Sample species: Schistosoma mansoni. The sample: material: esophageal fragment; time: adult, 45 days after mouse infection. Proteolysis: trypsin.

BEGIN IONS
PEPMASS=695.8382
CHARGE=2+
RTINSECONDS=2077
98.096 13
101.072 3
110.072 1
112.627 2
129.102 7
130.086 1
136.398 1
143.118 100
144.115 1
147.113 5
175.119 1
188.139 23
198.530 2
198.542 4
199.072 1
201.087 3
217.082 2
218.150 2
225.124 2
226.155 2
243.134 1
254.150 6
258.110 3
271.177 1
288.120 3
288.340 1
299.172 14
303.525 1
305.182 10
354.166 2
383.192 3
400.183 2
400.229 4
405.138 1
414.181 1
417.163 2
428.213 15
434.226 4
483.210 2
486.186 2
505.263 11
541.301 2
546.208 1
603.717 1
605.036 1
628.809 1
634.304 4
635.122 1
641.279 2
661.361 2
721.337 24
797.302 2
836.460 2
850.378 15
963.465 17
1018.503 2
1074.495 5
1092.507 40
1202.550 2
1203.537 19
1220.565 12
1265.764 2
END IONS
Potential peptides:
  [Carbamidomethyl]-IQELESEAESAK, 0.75
Peaks accounted for: 143.118 -> a1 | 1092.507 -> y10 | 721.337 -> y7 | 1203.537 -> y11-NH3 | 963.465 -> y9 | 428.213 -> b3 | 850.378 -> y8 | 299.172 -> b2 | 1220.565 -> y11 | 505.263 -> y5 | 305.182 -> y3 | 129.102 -> y1-H2O | 147.113 -> y1 | 1074.495 -> y10-H2O | 434.226 -> y4 | 634.304 -> y6 | 201.087 -> int(EA) | 101.072 -> imm Q | 288.120 -> int(SEA) | 258.110 -> int(QE) | 225.124 -> int(EL-H2O) | 218.150 -> y2 | 1202.550 -> y11-H2O | 417.163 -> int(ESEA) | 217.082 -> int(ES) | 541.301 -> b4 | 271.177 -> a2 | 199.072 -> int(ES-H2O) | 130.086 -> y1-NH3 | 243.134 -> int(EL)